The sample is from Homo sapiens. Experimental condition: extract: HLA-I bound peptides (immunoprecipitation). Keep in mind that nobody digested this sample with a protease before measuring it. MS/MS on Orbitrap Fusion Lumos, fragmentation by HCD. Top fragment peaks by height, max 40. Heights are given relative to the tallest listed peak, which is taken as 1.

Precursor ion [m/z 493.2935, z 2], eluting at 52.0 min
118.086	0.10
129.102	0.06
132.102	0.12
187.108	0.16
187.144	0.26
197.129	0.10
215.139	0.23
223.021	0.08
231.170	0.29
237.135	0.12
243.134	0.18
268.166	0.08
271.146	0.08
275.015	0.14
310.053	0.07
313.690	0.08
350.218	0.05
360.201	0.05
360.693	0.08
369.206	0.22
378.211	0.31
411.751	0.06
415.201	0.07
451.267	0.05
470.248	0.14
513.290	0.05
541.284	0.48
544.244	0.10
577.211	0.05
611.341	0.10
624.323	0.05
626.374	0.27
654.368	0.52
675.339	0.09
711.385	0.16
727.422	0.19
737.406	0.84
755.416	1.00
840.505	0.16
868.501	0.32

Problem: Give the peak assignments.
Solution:
118.086  y1+
187.144  internal-IT-CO
197.129  internal-IT-H2O
215.139  internal-IT
231.170  y2+
271.146  b5++
369.206  b7-H2O++
378.211  b7++
470.248  b4+
513.290  a5+
541.284  b5+
626.374  a6+
654.368  b6+
727.422  a7+
737.406  b7-H2O+
755.416  b7+
840.505  a8+
868.501  b8+

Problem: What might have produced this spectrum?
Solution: RQGQAITLV, 99%

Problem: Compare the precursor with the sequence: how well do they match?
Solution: Calculated m/z: 493.2931; error: +0.8 ppm.

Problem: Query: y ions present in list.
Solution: y1 and y2.